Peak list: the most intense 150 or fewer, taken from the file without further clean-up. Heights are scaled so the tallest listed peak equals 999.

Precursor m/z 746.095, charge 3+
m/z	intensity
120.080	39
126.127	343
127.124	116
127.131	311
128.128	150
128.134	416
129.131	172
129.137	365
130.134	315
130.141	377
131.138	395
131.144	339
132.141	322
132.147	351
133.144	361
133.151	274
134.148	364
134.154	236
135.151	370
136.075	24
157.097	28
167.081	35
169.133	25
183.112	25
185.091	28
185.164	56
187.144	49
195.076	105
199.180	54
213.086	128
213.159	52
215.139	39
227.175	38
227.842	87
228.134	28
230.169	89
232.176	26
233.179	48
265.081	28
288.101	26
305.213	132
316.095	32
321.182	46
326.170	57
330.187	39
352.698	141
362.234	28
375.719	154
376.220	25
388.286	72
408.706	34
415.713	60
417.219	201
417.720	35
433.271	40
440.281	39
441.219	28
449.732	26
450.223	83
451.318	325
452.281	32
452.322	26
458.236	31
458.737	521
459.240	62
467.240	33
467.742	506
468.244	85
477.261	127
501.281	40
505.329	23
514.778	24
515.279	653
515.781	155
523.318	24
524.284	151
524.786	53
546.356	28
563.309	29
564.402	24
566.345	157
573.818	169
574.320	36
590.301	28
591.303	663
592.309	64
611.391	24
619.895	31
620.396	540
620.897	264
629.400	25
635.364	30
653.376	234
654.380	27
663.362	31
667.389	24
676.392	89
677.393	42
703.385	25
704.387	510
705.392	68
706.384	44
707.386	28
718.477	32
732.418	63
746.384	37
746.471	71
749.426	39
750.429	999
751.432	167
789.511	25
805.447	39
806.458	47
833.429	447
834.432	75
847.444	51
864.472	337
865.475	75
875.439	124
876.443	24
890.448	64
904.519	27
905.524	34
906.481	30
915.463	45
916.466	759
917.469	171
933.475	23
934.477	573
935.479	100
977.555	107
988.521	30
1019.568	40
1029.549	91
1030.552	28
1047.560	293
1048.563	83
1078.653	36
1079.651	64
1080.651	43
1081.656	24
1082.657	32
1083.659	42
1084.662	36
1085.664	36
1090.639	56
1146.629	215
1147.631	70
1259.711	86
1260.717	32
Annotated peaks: 451.318 y1, 566.345 y2, 653.376 y3, 750.429 y4, 375.719 y4++, 864.472 y5, 977.555 y6, 1090.639 y7, 362.234 b1, 477.261 b2, 591.303 b3, 704.387 b4, 833.429 b5, 934.477 b6, 1047.560 b7, 1146.629 b8, 1259.711 b9, 635.364 y3-H2O, 732.418 y4-H2O, 847.444 y5-NH3, 916.466 b6-H2O, 1029.549 b7-H2O, 563.309 a3, 676.392 a4, 906.481 a6, 1019.568 a7, 157.097 internal-PS-CO, 167.081 internal-PS-H2O, 185.091 internal-PS, 185.164 internal-LV-CO, 187.144 internal-TL-CO, 199.180 internal-LL-CO, 213.159 internal-LV, 215.139 internal-TL, 227.175 internal-LL, 228.134 internal-NL, 440.281 internal-VLLN, 305.213 cleaved tag, 126.127 reporter ion, 127.124 reporter ion, 127.131 reporter ion, 128.128 reporter ion, 128.134 reporter ion, 129.131 reporter ion, 129.137 reporter ion, 130.134 reporter ion, 130.141 reporter ion, 131.138 reporter ion, 131.144 reporter ion, 132.141 reporter ion, 132.147 reporter ion, 133.144 reporter ion, 133.151 reporter ion, 134.148 reporter ion, 134.154 reporter ion, 135.151 reporter ion, 376.220 y4++ isotope, 452.322 y1 isotope, 592.309 b3 isotope, 654.380 y3 isotope, 677.393 a4 isotope, 705.392 b4 isotope, 751.432 y4 isotope, 834.432 b5 isotope, 865.475 y5 isotope, 917.469 b6-H2O isotope, 935.479 b6 isotope, 1030.552 b7-H2O isotope, 1048.563 b7 isotope, 1147.631 b8 isotope, 1260.717 b9 isotope
Candidate sequences: {"(tmtpro)-GDNLETLVLLNPSDK(tmtpro)": "99%"}
Modified residues: a TMTpro tag on the N-terminus and a TMTpro tag on K15; Elemental formula: C86[13C]14H168N20[15N]4O32; Calculated mass: 2235.2608 Da; Share of listed intensity explained: 69%; Backbone bonds with an ion: 14 of 14; From protein: Microtubule-associated protein 1S (MAP1S, Q66K74); Protein positions: 82-96; Organism: Homo sapiens

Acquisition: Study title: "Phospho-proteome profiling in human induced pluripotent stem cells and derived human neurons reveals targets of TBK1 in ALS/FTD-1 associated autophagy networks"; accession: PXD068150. This sample is of Homo sapiens origin. The study identifies TBK1 phosphorylation targets linked to ALS/FTD by comparing isogenic induced pluripotent stem cell lines with different TBK1 genotypes, both as proliferating stem cells and as induced excitatory neurons. Samples were multiplexed with TMTpro 18-plex labels and analysed by phosphoproteomics normalised to protein abundance. Conditions of this sample: method: TMTpro 18-plex, Orbitrap HCD MS2. Cleavage enzyme: trypsin. Precursor fragmentation: HCD.